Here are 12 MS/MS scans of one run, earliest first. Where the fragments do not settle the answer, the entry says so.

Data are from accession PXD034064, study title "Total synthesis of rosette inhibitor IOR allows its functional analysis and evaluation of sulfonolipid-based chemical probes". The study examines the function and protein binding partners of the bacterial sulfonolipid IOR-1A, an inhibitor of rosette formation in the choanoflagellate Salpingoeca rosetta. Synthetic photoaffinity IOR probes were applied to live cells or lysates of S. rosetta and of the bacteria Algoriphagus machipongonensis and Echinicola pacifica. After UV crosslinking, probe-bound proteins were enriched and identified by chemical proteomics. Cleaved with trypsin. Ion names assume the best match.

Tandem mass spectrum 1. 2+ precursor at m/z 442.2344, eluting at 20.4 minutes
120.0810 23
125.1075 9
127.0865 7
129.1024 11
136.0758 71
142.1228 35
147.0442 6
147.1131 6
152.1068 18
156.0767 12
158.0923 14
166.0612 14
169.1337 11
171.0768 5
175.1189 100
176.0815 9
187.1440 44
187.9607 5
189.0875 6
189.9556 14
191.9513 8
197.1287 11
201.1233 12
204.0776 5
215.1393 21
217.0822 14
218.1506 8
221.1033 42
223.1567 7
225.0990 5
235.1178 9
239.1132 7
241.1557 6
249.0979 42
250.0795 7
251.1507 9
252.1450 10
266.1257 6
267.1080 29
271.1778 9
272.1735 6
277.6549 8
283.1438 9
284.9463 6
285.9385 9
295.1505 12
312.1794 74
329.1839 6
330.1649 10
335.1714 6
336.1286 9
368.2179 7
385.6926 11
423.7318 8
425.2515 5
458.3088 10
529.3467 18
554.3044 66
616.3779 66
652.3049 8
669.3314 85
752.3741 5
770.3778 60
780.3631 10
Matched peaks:
175.1189 y1 +R
312.1794 y2 +H
554.3044 y4 +LE
277.6549 y4²⁺
669.3314 y5 +D
335.1714 y5²⁺
770.3778 y6 +T
385.6926 y6²⁺
215.1393 b2 +LT
330.1649 b3 +D
158.0923 y1-NH3
295.1505 y2-NH3
652.3049 y5-NH3
752.3741 y6-H2O
197.1287 b2-H2O
187.1440 a2
189.0875 internal TD-CO
217.0822 internal TD
239.1132 internal EH-CO
249.0979 internal EH-H2O
267.1080 internal EH
Interpretation: LTDLEHR
Chance of being right: 0.75

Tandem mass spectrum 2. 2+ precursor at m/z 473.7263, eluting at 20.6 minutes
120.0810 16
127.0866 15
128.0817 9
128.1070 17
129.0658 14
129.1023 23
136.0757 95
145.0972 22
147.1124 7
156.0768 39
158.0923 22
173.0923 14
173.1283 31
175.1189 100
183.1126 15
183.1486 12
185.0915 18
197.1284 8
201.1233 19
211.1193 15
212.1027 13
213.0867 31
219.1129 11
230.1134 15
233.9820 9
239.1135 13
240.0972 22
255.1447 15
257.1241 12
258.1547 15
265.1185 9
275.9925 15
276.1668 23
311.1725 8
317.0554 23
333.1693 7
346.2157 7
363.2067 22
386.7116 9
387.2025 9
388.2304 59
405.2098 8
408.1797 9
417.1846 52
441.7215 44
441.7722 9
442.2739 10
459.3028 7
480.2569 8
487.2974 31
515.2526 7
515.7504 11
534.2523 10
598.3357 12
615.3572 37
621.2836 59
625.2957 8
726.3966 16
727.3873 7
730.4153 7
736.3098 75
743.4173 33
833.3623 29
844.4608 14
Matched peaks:
175.1189 y1 +R
276.1668 y2 +T
405.2098 y3 +E
534.2523 y4 +E
621.2836 y5 +S
736.3098 y6 +D
833.3623 y7 +P
417.1846 y7²⁺
158.0923 y1-NH3
258.1547 y2-H2O
387.2025 y3-H2O
408.1797 y7-H2O²⁺
183.1486 a2
Interpretation: LPDSEETR
Chance of being right: 0.99
Mods: none
Calculated monoisotopic mass: 945.4403 Da
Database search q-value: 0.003
Taxon: Salpingoeca rosetta
Apparently also in the isolation window: VTQQVGGVR (2+, m/z 472.27): b2 201.1233, y4 388.2304, y5 487.2974, y6 615.3572, y7 743.4173, y8 844.4608

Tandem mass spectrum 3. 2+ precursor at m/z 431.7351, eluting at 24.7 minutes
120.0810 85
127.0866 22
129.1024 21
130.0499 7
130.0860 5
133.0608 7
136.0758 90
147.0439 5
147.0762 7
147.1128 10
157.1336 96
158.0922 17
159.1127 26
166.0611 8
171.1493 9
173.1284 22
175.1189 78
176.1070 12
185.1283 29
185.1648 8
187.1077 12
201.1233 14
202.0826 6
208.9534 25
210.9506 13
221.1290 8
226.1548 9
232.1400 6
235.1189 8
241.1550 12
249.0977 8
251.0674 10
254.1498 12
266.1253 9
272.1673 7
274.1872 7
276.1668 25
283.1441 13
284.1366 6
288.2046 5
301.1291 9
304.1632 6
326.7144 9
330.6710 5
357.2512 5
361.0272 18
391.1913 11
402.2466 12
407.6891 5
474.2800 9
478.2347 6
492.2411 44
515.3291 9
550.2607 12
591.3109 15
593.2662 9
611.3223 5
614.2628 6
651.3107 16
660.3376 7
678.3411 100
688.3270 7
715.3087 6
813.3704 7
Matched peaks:
175.1189 y1 +R
304.1632 y2 +E
391.1913 y3 +S
492.2411 y4 +T
591.3109 y5 +V
678.3411 y6 +S
185.1283 b2 +AL
158.0922 y1-NH3
660.3376 y6-H2O
330.6710 y6-H2O²⁺
254.1498 b3-H2O
157.1336 a2
Interpretation: ALSVTSER
Chance of being right: 0.95
Mods: none
Calculated monoisotopic mass: 861.4556 Da
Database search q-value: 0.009
Taxon: Salpingoeca rosetta

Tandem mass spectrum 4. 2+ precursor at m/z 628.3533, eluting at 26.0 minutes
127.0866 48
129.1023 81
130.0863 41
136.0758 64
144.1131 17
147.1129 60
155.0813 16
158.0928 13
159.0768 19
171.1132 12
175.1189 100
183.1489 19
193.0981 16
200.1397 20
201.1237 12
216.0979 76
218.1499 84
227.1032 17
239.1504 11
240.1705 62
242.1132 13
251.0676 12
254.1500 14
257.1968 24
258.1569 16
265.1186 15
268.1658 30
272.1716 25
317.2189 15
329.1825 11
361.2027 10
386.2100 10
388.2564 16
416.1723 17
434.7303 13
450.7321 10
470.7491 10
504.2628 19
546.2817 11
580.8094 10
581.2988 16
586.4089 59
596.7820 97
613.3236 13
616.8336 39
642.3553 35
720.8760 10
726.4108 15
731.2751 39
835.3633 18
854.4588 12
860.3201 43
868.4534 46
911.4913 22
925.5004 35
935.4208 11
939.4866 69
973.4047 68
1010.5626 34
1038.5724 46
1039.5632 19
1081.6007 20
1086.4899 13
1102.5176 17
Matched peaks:
147.1129 y1 +K
218.1499 y2 +A
317.2189 y3 +V
388.2564 y4 +A
642.3553 b6
868.4534 b8 +PE
434.7303 b8²⁺
939.4866 b9 +A
129.1023 y1-H2O
130.0863 y1-NH3
200.1397 y2-H2O
201.1237 y2-NH3
239.1504 b2-NH3
361.2027 b7-H2O²⁺
911.4913 a9
Interpretation: VRVEGTPEAVAK
Chance of being right: 0.90
Mods: none
Calculated monoisotopic mass: 1254.6932 Da
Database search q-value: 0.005
Taxon: Salpingoeca rosetta

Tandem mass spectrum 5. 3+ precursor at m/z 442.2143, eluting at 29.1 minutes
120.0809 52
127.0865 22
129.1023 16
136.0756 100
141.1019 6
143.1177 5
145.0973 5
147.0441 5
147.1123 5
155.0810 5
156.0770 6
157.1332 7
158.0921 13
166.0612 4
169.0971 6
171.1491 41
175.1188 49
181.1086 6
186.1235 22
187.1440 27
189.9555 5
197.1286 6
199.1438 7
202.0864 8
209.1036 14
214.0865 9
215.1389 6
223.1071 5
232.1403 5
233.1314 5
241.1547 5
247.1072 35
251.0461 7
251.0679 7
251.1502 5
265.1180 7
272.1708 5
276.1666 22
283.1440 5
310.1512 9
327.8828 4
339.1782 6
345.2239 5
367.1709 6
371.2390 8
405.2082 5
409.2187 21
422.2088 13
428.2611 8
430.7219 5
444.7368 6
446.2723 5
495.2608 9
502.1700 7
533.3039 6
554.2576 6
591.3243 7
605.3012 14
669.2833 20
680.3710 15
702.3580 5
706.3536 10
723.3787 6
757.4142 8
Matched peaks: no assignments
Interpretation: unidentified

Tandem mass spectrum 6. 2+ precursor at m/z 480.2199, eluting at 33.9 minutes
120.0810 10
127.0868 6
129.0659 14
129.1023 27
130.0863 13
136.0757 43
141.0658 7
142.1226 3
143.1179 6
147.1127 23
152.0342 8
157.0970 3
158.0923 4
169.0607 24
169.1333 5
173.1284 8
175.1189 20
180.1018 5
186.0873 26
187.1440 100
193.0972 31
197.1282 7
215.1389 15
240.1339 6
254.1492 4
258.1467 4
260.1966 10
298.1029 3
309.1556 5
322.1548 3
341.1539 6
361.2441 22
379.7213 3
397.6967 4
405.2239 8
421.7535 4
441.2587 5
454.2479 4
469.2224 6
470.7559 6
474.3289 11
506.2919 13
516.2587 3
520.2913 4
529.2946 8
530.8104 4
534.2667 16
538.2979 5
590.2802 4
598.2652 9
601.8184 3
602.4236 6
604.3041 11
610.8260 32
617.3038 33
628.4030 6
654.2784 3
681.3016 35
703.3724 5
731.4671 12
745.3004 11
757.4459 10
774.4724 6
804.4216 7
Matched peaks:
175.1189 y1 +R
322.1548 y2 +M[Oxidation]
469.2224 y3 +F
598.2652 y4 +E
745.3004 y5 +M[Oxidation]
215.1389 b2 +TL
158.0923 y1-NH3
405.2239 y3-CH4SO
534.2667 y4-CH4SO
681.3016 y5-CH4SO
197.1282 b2-H2O
187.1440 a2
120.0810 Imm-F
Interpretation: TLM[Oxidation]EFM[Oxidation]R
Chance of being right: 0.85
Mods: oxidation on M3 and oxidation on M6
Calculated monoisotopic mass: 958.4252 Da
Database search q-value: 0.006
Taxon: Salpingoeca rosetta
Apparently also in the isolation window: GVTVNSLDR (2+, m/z 480.76): b2 157.0970, b3 258.1467, y5 604.3041, y6 703.3724, y7 804.4216

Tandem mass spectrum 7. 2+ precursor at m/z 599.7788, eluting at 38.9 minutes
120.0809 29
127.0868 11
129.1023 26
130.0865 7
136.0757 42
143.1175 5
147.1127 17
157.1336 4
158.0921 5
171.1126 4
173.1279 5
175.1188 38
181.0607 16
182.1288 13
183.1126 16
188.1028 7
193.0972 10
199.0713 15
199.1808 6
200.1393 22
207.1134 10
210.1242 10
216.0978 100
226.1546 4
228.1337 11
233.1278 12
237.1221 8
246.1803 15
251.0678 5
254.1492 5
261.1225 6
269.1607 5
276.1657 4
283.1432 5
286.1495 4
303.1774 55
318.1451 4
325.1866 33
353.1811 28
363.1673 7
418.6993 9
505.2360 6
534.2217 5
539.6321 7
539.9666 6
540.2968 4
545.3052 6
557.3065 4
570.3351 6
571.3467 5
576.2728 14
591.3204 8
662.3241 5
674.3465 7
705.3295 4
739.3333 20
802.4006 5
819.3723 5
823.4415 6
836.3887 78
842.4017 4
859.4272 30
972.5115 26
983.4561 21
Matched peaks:
175.1188 y1 +R
303.1774 y2 +Q
505.2360 y4 +SD
576.2728 y5 +A
739.3333 y6 +Y
836.3887 y7 +P
418.6993 y7²⁺
983.4561 y8 +F
216.0978 b2 +SQ
363.1673 b3 +F
158.0921 y1-NH3
286.1495 y2-NH3
199.0713 b2-NH3
188.1028 a2
233.1278 internal PY-CO
261.1225 internal PY
534.2217 internal PYASD
120.0809 Imm-F
136.0757 Imm-Y
Interpretation: SQFPYASDQR
Chance of being right: 0.98
Mods: none
Calculated monoisotopic mass: 1197.5415 Da
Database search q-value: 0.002
Taxon: Salpingoeca rosetta

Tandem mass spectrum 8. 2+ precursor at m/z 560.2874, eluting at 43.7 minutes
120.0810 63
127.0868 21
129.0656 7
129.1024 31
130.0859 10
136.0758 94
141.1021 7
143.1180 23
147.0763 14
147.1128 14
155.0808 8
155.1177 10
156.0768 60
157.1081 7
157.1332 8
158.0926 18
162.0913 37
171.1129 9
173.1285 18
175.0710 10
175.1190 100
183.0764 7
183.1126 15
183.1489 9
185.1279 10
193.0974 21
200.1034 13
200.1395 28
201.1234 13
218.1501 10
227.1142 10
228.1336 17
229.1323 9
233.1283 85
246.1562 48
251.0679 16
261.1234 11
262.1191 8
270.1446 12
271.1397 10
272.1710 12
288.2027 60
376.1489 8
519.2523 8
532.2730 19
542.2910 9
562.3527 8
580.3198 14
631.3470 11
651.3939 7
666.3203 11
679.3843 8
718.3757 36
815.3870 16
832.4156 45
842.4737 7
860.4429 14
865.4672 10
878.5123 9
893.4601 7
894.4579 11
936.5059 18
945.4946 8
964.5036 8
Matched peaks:
175.1190 y1 +R
288.2027 y2 +L
532.2730 y4 +ED
631.3470 y5 +V
718.3757 y6 +S
832.4156 y7 +N
945.4946 y8 +I
175.0710 b2 +SS
157.1081 y1-H2O
158.0926 y1-NH3
815.3870 y7-NH3
270.1446 b3-H2O
147.0763 a2
Interpretation: SSINSVEDLR
Chance of being right: 0.95
Mods: none
Calculated monoisotopic mass: 1118.5568 Da
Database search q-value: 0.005
Taxon: Salpingoeca rosetta

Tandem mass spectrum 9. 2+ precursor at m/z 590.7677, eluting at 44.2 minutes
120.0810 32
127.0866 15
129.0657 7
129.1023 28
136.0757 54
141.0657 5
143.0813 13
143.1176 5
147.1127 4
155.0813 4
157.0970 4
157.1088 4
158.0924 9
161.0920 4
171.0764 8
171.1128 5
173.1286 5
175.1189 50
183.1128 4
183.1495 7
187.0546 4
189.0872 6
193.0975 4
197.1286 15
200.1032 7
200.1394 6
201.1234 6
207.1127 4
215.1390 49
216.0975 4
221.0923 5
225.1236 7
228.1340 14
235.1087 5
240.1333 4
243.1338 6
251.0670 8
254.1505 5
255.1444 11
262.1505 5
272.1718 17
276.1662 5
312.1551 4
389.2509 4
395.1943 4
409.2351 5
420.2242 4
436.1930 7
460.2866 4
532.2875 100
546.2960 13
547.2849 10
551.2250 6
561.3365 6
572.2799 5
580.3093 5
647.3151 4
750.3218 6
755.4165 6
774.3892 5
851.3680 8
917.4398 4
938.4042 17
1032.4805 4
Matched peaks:
175.1189 y1 +R
272.1718 y2 +P
532.2875 y4 +PY
647.3151 y5 +D
750.3218 y6 +C
851.3680 y7 +T
938.4042 y8 +S
243.1338 b2 +EL
157.1088 y1-H2O
158.0924 y1-NH3
255.1444 y2-NH3
225.1236 b2-H2O
312.1551 b3-H2O
215.1390 a2
161.0920 internal ST-CO
171.0764 internal ST-H2O
173.1286 internal LS-CO
183.1128 internal LS-H2O
189.0872 internal ST
201.1234 internal LS
136.0757 Imm-Y
Interpretation: ELSTCDPYPR
Chance of being right: 0.90
Taxon: Salpingoeca rosetta

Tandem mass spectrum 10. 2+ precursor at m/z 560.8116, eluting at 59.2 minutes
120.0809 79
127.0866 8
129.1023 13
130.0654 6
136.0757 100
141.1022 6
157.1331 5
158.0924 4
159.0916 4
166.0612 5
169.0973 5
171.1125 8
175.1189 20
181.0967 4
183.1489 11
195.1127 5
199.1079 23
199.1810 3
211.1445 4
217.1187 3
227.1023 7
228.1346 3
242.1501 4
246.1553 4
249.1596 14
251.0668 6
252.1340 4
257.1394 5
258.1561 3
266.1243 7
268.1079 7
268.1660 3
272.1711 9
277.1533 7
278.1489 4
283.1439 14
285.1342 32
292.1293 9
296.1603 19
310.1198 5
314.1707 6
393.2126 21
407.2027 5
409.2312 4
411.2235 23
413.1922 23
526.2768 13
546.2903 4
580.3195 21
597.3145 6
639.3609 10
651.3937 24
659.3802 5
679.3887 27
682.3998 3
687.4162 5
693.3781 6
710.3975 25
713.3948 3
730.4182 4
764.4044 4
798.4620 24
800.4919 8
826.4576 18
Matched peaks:
217.1187 y2 +TP
314.1707 y3 +P
411.2235 y4 +P
285.1342 b2 +FH
413.1922 b3 +Q
526.2768 b4 +L
639.3609 b5 +L
710.3975 b6 +A
199.1079 y2-H2O
296.1603 y3-H2O
393.2126 y4-H2O
693.3781 b6-NH3
257.1394 a2
682.3998 a6
120.0809 Imm-F
Interpretation: FHQLLAPPTP
Chance of being right: 0.95
Mods: none
Calculated monoisotopic mass: 1119.6077 Da
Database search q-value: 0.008
Taxon: Salpingoeca rosetta

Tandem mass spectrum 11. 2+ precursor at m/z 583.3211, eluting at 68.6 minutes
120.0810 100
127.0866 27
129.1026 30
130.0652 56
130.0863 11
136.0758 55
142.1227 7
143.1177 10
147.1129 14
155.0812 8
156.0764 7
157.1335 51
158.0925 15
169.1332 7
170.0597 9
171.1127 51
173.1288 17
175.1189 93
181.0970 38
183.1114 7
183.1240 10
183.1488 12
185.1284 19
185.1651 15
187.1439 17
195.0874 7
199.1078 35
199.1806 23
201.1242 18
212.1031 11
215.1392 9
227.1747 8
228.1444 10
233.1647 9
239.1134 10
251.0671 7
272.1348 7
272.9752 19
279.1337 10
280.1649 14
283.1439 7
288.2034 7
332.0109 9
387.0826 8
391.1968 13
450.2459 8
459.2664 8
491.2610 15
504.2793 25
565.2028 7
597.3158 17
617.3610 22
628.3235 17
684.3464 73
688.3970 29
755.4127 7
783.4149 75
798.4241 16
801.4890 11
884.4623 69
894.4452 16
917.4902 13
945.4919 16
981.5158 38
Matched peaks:
175.1189 y1 +R
450.2459 y3 +QF
597.3158 y4 +F
684.3464 y5 +S
783.4149 y6 +V
884.4623 y7 +T
981.5158 y8 +P
491.2610 y8²⁺
185.1284 b2 +AL
158.0925 y1-NH3
157.1335 a2
171.1127 internal PT-CO
173.1288 internal TV-CO
181.0970 internal PT-H2O
183.1114 internal TV-H2O
199.1078 internal PT
201.1242 internal TV
120.0810 Imm-F
Interpretation: ALPTVSFQFR
Chance of being right: 0.98
Mods: none
Calculated monoisotopic mass: 1164.6291 Da
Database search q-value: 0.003
Taxon: Salpingoeca rosetta

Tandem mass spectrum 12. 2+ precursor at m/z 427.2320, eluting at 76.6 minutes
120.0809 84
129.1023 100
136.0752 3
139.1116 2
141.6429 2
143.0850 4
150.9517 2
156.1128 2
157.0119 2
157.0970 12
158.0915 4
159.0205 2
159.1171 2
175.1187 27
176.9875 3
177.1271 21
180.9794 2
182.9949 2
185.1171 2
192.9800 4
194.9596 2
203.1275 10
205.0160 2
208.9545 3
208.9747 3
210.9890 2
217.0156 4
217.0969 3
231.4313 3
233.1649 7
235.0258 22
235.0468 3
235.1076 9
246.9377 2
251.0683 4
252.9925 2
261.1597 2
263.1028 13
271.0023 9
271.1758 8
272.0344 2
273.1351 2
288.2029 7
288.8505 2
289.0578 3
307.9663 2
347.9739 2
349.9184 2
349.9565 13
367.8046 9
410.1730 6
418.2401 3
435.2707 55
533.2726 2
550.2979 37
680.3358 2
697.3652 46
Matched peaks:
175.1187 y1 +R
288.2029 y2 +L
435.2707 y3 +F
550.2979 y4 +D
697.3652 y5 +F
157.0970 b2 +GV
158.0915 y1-NH3
271.1758 y2-NH3
418.2401 y3-NH3
533.2726 y4-NH3
680.3358 y5-NH3
129.1023 a2
233.1649 internal FL-CO
235.1076 internal FD-CO
261.1597 internal FL
263.1028 internal FD
410.1730 internal FDF
120.0809 Imm-F
Interpretation: GVFDFLR
Chance of being right: 0.85
Mods: none
Calculated monoisotopic mass: 852.4494 Da
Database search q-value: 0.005
Taxon: Salpingoeca rosetta